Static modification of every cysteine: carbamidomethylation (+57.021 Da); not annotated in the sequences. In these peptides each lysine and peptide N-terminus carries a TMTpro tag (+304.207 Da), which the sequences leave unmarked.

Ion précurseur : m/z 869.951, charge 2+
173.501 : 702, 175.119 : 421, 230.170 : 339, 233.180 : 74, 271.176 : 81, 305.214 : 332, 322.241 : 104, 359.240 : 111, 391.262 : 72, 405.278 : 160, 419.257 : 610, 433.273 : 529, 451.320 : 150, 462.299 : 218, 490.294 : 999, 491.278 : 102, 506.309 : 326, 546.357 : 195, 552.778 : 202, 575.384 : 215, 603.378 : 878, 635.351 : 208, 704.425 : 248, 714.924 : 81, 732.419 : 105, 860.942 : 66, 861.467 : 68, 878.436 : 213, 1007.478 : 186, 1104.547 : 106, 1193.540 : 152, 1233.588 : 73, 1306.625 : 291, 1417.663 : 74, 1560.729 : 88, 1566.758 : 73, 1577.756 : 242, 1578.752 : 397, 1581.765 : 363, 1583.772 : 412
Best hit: QLGEENEEFALR (almost certain, 99%)
Formula: C69[13C]7H120N18[15N]2O26
Backbone bonds with an ion: 9 of 11
Measured neutral mass: 1737.887 Da
What each peak is: 603.378 b3, 433.273 b1, 175.119 y1, 305.214 intact tag, 506.309 y4, 1306.625 y11, 704.425 a4, 575.384 a3, 878.436 y7, 635.351 y5, 546.357 b2, 1007.478 y8, 405.278 a1, 1193.540 y10, 359.240 y3, 1104.547 b7, 732.419 b4, 271.176 y2-NH3, 1233.588 b8, 861.467 b5, 860.942 parent-H2O^2

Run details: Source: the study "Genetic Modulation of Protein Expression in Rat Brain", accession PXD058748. The specimen is from Rattus norvegicus. Experimental condition: material: whole brain. The protease used was trypsin. Recorded with HCD fragmentation (instrument: Orbitrap Fusion).